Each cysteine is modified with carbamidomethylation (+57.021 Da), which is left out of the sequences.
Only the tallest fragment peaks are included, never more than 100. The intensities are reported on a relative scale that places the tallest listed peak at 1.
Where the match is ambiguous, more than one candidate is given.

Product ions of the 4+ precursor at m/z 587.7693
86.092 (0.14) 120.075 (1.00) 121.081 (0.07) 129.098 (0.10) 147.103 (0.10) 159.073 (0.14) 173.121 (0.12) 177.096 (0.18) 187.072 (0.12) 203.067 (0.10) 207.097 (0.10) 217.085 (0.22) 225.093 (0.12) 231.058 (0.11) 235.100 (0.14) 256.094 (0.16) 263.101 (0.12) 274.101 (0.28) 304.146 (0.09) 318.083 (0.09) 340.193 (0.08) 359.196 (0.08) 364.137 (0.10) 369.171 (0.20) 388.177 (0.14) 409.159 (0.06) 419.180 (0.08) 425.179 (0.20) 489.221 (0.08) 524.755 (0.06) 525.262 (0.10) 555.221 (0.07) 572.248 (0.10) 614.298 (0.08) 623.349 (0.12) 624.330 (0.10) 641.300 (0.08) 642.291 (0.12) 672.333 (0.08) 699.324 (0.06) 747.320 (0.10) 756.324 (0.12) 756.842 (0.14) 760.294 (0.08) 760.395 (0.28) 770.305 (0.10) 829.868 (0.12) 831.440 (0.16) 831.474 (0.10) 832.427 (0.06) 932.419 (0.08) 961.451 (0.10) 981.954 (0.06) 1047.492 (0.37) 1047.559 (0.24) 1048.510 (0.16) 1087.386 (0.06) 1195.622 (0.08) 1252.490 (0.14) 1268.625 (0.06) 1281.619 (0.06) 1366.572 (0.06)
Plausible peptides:
1. DASIVGFFDDSFSEAHSEFLK (prob. 0.90)
PTMs: none; Monoisotopic mass: 2347.0645 Da; Precursor mass error: -7.0 ppm; Intensity explained: 31%; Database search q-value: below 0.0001; Protein match: Protein disulfide-isomerase A3 (PDIA3, P30101); Location: 153-173; Species: Homo sapiens; Measured neutral mass: 2347.048 Da
Identified fragments:
187.072 → b2
256.094 → b3-H2O
274.101 → b3
369.171 → b4-H2O
425.179 → int SEAH
525.262 → b6-H2O
623.349 → y5
641.300 → y11++
672.333 → b7-H2O
747.320 → y13-H2O++
756.324 → y13++
760.395 → y6
829.868 → y14++
831.440 → y7
1047.492 → y9
1281.619 → y11

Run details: The sample derives from Homo sapiens. The peptides result from digestion with trypsin. Instrument for these spectra: TripleTOF 5600.